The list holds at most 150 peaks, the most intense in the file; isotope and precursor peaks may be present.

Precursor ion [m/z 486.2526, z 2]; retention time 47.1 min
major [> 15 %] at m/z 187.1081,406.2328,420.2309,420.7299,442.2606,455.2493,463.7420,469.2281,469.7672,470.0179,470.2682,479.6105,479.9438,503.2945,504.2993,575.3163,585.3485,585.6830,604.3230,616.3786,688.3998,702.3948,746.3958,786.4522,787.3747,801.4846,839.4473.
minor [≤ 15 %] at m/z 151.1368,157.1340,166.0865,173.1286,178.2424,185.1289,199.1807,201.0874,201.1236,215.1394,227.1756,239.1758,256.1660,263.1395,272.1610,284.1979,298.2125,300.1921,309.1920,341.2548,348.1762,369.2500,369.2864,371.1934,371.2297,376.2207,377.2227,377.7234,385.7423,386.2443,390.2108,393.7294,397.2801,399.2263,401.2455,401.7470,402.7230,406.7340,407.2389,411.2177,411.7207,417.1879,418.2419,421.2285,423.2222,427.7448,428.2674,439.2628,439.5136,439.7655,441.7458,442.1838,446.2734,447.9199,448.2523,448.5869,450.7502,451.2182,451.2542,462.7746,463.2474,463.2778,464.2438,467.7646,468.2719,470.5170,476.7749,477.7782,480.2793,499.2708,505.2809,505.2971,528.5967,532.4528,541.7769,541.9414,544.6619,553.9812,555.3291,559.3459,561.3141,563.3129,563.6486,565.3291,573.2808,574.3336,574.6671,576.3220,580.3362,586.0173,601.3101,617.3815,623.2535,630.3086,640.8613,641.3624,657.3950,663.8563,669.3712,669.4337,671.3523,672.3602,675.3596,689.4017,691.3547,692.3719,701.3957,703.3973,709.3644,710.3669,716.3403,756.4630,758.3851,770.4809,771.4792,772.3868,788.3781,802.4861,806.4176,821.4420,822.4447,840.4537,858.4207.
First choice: LAADLAHNF (90%)
PTMs: none
Chemical formula: C44H66N12O13
Calculated monoisotopic mass: 970.4872 Da
Mass error: +3.5 ppm
Intensity explained: 7%
Cleavages seen: 6 of 8
From protein: Zinc transporter SLC39A7 (SLC39A7, Q92504)
Organism: Homo sapiens
Observed mass: 970.491 Da
Stretches of unproven order: L1-A2, L5-A6
Annotated peaks:
157.1340	a2
166.0865	y1
185.1289	b2
256.1660	b3
371.1934	b4
417.1879	y3
601.3101	y5
692.3719	b7
716.3403	y6
787.3747	y7
788.3781	y7 13C
806.4176	b8
Probably mixed in: LLAAWTARA [z=2] - b2 227.1756, b3 298.2125, b4 369.2500, y4 418.2419, b5 555.3291, y5 604.3230, y6 675.3596, y7 746.3958

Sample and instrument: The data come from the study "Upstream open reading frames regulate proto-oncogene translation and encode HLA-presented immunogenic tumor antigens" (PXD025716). The sample analysed here came from Homo sapiens. Sample conditions: material: CD34-enriched hematopoietic progenitor cells from mobilized blood; clinical group: benign (no hematological malignancy); extract: HLA class I peptides (W6/32 immunoaffinity); method: nano-LC-MS/MS, Orbitrap Fusion Lumos, CID, positive. Prep note: protease digestion skipped. Dissociation method: CID.